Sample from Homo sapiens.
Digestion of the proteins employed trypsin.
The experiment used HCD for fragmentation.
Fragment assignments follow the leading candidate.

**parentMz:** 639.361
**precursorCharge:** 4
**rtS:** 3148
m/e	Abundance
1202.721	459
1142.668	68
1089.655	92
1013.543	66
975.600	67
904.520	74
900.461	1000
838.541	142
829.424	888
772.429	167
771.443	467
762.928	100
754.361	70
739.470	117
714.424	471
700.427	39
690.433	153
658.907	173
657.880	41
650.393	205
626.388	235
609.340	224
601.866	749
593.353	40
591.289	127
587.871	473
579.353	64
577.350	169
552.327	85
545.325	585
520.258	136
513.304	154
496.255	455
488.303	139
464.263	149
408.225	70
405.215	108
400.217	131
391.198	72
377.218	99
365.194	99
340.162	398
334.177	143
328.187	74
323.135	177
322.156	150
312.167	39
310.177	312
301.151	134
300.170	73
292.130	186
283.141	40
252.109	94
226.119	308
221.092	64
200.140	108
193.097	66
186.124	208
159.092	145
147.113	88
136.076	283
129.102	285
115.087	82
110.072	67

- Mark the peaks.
  y1 +K = 147.113 | y2 +Y = 310.177 | y3 +W = 496.255 | y4 +I = 609.340 | y6 +GY = 829.424 | y7 +A = 900.461 | y8 +L = 1013.543 | b2 +GK = 186.124 | b3 +D = 301.151 | b4 +V = 400.217 | b5 +L = 513.304 | b6 +L = 626.388 | b7 +L = 739.470 | b8 +V = 838.541 | b9 +H = 975.600 | b9++ = 488.303 | b10++ +N = 545.325 | b11 +L = 1202.721 | b11++ = 601.866 | b12++ +P = 650.393 | b13++ +Q = 714.424 | b14++ +N = 771.443 | b15+++ +L = 552.327 | y1-H2O = 129.102 | b3-H2O = 283.141 | b11-NH3++ = 593.353 | b14-NH3++ = 762.928 | internal-GY-CO = 193.097 | internal-GY = 221.092 | internal-PQ = 226.119 | internal-HN = 252.109 | internal-AGY = 292.130 | internal-IW = 300.170 | internal-DVL = 328.187 | internal-GYI = 334.177 | internal-PQN = 340.162 | internal-HNL = 365.194 | internal-LAGY = 405.215 | internal-LVHN = 464.263 | internal-GYIW = 520.258 | imm. H = 110.072 | imm. Y = 136.076 | imm. W = 159.092

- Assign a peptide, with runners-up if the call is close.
  GKDVLLLVHNLPQNLAGYIWYK
Estimated confidence: 99%

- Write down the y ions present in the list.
  y1, y2, y3, y4, y6, y7 and y8.

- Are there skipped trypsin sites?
  The enzyme failed to cut after K2, giving a count of 1.

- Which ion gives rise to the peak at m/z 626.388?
  m/z 626.388 is identified as b6, representing the first 6 residues (GKDVLL), charge 1+.

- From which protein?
  Pregnancy-specific beta-1-glycoprotein 3 (PSG3, Q16557), residues 48 to 69; number of other genes with the same peptide: 2.